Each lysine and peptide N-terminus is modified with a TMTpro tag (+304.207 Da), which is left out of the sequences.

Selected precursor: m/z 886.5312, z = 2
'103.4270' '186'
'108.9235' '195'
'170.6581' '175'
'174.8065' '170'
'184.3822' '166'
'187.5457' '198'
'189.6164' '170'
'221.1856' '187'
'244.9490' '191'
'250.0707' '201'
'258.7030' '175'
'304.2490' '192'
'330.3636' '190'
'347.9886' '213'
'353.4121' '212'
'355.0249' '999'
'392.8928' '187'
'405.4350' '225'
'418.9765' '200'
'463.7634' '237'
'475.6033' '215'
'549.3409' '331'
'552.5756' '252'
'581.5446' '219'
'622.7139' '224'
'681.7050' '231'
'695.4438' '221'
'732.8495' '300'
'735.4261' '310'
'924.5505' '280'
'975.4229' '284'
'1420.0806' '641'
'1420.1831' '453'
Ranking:
1. LMWIPVYGGK | highly likely, 90%
Mods: only the fixed ones
Monoisotopic mass: 1771.0352 Da
Precursor mass error: +7.1 ppm
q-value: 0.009
Organism: Mus musculus
Observed mass: 1771.048 Da
Residues whose order the peaks leave open: L1-M2, P5-K10
Assigned peaks: 549.3409 [b2] | 735.4261 [b3] | 924.5505 [y6]

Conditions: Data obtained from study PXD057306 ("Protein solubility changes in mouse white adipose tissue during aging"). The sample under study is from Mus musculus. Recorded for this sample: run type: fraction series; material: white adipose tissue; fraction: basic pH reverse phase fraction 26. The protease here was trypsin. Instrument: Q Exactive HF, HCD.